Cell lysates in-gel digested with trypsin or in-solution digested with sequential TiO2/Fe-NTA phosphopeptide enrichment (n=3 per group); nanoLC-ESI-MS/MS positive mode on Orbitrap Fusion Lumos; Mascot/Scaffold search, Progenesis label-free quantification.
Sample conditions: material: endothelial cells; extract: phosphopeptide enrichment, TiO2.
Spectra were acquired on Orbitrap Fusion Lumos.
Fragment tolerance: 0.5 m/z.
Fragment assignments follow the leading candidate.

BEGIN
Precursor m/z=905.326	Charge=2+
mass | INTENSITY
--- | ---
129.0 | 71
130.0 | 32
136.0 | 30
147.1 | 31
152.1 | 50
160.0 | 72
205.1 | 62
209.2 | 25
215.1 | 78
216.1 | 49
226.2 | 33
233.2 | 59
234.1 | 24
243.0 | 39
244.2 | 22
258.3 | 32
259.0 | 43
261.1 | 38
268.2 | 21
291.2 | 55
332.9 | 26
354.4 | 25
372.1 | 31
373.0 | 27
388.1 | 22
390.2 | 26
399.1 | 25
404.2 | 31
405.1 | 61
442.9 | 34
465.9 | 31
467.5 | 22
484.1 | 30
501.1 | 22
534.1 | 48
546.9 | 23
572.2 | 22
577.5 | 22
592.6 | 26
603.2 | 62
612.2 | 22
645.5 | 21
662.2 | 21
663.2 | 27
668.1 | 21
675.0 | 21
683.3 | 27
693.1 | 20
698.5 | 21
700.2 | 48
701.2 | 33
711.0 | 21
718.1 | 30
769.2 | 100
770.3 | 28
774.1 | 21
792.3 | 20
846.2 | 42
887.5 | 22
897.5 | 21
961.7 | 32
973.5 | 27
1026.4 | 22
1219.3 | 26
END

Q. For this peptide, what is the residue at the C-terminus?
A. It is lysine (K).

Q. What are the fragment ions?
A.
* 147.1 = y(1)
* 405.1 = y(3)
* 534.1 = y(4)
* 233.2 = b(2)
* 129.0 = y(1)-H2O
* 388.1 = y(3)-NH3
* 603.2 = y(5)-H3PO4
* 683.3 = y(5)-H2O
* 718.1 = y(6)-H3PO4
* 1219.3 = y(10)-H3PO4
* 675.0 = y(11)-H3PO4++
* 215.1 = b(2)-H2O
* 205.1 = a(2)

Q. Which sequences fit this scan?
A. MTMEEEDKDS[+79.9663]EEEK, 0.99